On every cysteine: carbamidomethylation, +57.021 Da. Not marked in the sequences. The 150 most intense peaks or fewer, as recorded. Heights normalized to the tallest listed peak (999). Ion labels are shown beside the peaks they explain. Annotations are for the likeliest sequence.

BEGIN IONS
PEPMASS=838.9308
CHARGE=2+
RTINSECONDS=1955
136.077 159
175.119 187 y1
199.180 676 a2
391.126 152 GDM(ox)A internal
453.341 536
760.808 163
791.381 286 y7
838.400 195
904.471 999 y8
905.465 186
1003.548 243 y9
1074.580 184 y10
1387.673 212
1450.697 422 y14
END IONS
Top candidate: IIGGDM(ox)AVLSEAELSR
Confidence in the match: probable
Modified residues: oxidation on M6; Formula: C70H121N19O26S; Intensity explained: 68%; Bond coverage: 6 of 15; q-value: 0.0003; Protein match: Papilin (PAPLN, O95428); Location: 994-1009; Protein's organism: Homo sapiens; Observed mass: 1675.847 Da

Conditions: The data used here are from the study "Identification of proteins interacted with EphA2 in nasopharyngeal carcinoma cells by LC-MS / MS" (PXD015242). Sample organism: Homo sapiens. Protease used: trypsin. MS2 spectra: HCD, acquired on Q Exactive.